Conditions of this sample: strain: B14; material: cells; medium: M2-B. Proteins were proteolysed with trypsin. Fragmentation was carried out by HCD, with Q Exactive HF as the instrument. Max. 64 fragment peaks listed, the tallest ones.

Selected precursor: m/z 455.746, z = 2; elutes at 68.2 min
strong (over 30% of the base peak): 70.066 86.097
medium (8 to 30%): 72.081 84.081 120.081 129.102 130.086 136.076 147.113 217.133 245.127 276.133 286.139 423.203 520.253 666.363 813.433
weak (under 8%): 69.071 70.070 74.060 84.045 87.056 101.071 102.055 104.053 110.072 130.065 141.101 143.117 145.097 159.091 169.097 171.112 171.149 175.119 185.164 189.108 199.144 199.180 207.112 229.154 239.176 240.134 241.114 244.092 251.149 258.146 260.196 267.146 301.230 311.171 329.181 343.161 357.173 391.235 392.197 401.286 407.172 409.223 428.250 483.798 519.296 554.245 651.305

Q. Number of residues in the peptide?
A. The peptide is 7 residues long.

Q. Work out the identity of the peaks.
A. {"147.113": "y1 +K", "260.196": "y2 +L", "391.235": "y3 +M", "519.296": "y4 +Q", "666.363": "y5 +F", "813.433": "y6 +F", "245.127": "b2 +PF", "392.197": "b3 +F", "520.253": "b4 +Q", "651.305": "b5 +M", "129.102": "y1-18", "130.086": "y1-17", "217.133": "a2", "276.133": "int. FQ", "407.172": "int. FQM", "423.203": "int. FFQ", "554.245": "int. FFQM", "70.066": "imm. P", "84.045": "imm. Q-17", "84.081": "imm. K-17", "86.097": "imm. L/I", "101.071": "imm. Q", "104.053": "imm. M", "120.081": "imm. F"}

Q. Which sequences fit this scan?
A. {"PFFQMLK": "very high"}

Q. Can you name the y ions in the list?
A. y1, y2, y3, y4, y5 and y6.